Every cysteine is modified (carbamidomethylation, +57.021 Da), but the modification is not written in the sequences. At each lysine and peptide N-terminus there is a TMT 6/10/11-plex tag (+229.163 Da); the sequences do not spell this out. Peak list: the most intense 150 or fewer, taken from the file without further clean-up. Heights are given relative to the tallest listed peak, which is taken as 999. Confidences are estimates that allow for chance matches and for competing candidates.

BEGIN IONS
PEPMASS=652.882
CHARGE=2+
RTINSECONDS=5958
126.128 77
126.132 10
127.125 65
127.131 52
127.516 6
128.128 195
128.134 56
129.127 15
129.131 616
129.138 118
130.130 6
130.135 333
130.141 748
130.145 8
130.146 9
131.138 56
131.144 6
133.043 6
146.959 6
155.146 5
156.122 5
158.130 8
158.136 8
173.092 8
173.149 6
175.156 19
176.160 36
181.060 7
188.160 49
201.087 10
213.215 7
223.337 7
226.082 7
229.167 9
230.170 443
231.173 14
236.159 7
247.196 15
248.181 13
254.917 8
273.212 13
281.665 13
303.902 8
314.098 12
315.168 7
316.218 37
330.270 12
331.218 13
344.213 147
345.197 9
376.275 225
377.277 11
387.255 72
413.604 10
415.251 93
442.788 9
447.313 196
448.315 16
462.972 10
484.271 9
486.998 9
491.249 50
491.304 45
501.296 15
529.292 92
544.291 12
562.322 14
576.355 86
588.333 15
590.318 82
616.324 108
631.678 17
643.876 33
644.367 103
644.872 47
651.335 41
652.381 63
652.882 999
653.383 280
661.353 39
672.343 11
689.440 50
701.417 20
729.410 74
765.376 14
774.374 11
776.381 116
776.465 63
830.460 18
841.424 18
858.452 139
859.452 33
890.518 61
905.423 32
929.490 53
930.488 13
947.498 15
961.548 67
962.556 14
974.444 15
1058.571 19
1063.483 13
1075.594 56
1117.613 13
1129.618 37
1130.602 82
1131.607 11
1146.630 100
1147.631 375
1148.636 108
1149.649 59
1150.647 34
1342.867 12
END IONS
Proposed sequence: NANSLEAK
Confidence: almost certain, 99%
Mods: only the fixed ones; Explained intensity: 77%; Bonds covered: 7 of 7; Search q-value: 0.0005; Protein match: Matrilysin (MMP7, P09237); Position in protein: 51-58; Species: Homo sapiens
Fragment ions: reporter ion (126.128) | reporter ion (126.132) | reporter ion (127.125) | reporter ion (127.131) | reporter ion (128.128) | reporter ion (128.134) | reporter ion (129.127) | reporter ion (129.131) | reporter ion (129.138) | reporter ion (130.130) | reporter ion (130.135) | reporter ion (130.141) | reporter ion (130.145) | reporter ion (130.146) | reporter ion (131.138) | reporter ion (131.144) | int. EA-CO (173.092) | int. EA (201.087) | intact tag (230.170) | intact tag iso1 (231.173) | int. NSL (315.168) | a1 (316.218) | b1 (344.213) | y1 (376.275) | y1 iso1 (377.277) | a2 (387.255) | b2 (415.251) | y2 (447.313) | y2 iso1 (448.315) | a3 (501.296) | b3 (529.292) | y3 (576.355) | a4 (588.333) | b4 (616.324) | prec-H2O^2 (643.876) | prec-NH3^2 (644.367) | prec-NH3^2 iso1 (644.872) | prec^2 (652.882) | prec^2 iso1 (653.383) | y4 (689.440) | a5 (701.417) | b5 (729.410) | y5 (776.465) | a6 (830.460) | b6-NH3 (841.424) | b6 (858.452) | b6 iso1 (859.452) | y6 (890.518) | b7 (929.490) | b7 iso1 (930.488) | y7 (961.548) | y7 iso1 (962.556)

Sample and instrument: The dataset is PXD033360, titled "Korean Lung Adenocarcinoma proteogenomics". The specimen is from Homo sapiens. Sample details: material: lung tissue; clinical group: never-smoker lung adenocarcinoma without EGFR or ALK alteration; extract: tryptic peptides, high-pH reversed-phase fraction, global proteome; fraction: 12. Digestion was done with trypsin. The peptide ions were fragmented by HCD; the mass spectrometer was Q Exactive.